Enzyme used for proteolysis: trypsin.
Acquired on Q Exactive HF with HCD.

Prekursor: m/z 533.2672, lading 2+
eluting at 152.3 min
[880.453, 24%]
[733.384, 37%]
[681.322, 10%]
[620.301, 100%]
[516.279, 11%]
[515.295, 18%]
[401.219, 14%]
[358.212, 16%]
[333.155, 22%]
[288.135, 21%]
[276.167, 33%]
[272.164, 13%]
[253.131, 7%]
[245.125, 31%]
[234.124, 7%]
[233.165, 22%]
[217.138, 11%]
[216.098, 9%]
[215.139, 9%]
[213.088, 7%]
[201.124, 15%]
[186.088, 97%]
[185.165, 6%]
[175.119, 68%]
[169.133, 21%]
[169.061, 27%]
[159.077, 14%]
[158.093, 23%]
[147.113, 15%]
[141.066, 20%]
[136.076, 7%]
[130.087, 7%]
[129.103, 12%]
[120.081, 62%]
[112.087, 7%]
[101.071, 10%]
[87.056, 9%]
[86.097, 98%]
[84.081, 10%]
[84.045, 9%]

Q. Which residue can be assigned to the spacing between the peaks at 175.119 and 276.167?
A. A residue mass of 101.048, that of threonine (T), matches the observed gap of 101.048.

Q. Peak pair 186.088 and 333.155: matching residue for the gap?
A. Observed difference: 147.067. Matching residue: phenylalanine (F). Residue mass: 147.068.

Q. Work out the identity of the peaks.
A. 175.119 y1+ +R | 276.167 y2+ +T | 620.301 y5+ +SQE | 733.384 y6+ +I | 880.453 y7+ +F | 186.088 b2+ +AN | 333.155 b3+ +F | 169.061 b2-NH3+ | 158.093 a2+ | 201.124 int IS | 216.098 int SQ | 84.045 imm. E-H2O | 86.097 imm. L/I | 87.056 imm. N | 101.071 imm. Q | 112.087 imm. R-NH3 | 120.081 imm. F

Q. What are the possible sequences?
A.
* ANFISQETR, probability 0.99

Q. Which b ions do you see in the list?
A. b2 and b3.

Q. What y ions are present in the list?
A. y1, y2, y5, y6 and y7.